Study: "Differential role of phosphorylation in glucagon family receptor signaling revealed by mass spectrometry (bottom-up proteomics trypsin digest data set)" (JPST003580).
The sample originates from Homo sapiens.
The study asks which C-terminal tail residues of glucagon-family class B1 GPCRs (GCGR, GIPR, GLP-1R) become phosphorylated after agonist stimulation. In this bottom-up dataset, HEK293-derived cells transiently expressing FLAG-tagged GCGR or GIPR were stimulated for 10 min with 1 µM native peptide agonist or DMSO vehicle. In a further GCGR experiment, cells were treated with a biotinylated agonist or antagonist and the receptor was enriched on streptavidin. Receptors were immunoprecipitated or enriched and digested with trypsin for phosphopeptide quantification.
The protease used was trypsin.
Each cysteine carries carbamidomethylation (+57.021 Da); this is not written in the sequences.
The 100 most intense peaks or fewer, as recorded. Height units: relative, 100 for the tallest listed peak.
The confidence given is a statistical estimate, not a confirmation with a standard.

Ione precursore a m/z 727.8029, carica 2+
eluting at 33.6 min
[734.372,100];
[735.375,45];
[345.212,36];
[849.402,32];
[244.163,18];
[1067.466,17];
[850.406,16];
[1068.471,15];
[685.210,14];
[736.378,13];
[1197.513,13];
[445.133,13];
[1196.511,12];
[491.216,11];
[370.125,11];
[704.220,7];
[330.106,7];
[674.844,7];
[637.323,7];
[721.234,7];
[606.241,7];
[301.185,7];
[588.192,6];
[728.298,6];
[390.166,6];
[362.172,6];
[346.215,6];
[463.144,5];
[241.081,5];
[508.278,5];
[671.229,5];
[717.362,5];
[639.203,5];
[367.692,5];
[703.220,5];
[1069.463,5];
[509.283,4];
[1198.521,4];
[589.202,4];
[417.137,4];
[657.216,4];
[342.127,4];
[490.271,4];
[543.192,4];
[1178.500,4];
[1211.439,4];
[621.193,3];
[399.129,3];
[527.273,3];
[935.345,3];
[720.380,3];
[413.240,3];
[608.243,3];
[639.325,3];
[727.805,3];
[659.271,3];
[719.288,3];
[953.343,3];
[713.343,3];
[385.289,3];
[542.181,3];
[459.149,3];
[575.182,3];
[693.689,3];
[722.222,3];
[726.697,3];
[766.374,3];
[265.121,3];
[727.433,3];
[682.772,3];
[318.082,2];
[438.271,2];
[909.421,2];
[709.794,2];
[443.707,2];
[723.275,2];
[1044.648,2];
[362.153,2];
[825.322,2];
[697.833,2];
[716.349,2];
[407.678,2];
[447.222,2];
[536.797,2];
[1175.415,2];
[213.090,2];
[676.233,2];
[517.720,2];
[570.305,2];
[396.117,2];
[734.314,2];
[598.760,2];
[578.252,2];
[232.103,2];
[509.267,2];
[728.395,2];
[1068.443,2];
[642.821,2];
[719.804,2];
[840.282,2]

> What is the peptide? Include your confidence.
EEEW[+31.9898]DPEYTPK - 0.90

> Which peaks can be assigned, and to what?
| m/z | ion |
|---|---|
| 244.16 | y2 |
| 345.21 | y3 |
| 508.28 | y4 |
| 637.32 | y5 |
| 734.37 | y6 |
| 367.69 | y6(2+) |
| 849.40 | y7 |
| 1067.47 | y8 |
| 1196.51 | y9 |
| 598.76 | y9(2+) |
| 721.23 | b5 |
| 1211.44 | b9 |
| 490.27 | y4-H2O |
| 1178.50 | y9-H2O |
| 241.08 | b2-H2O |
| 370.13 | b3-H2O |
| 588.19 | b4-H2O |
| 703.22 | b5-H2O |
| 719.29 | precursor-NH3(2+) |
| 727.81 | precursor(2+) |
| 265.12 | int YT |
| 342.13 | int DPE |
| 362.17 | int YTP |
| 390.17 | int PEY |
| 445.13 | int EW[+31.9898]D-H2O |
| 463.14 | int EW[+31.9898]D |
| 491.22 | int PEYT |
| 346.22 | y3 M+1 |
| 735.38 | y6 M+1 |
| 736.38 | y6 M+2 |
| 850.41 | y7 M+1 |
| 1068.47 | y8 M+1 |
| 1197.51 | y9 M+1 |
| 1198.52 | y9 M+2 |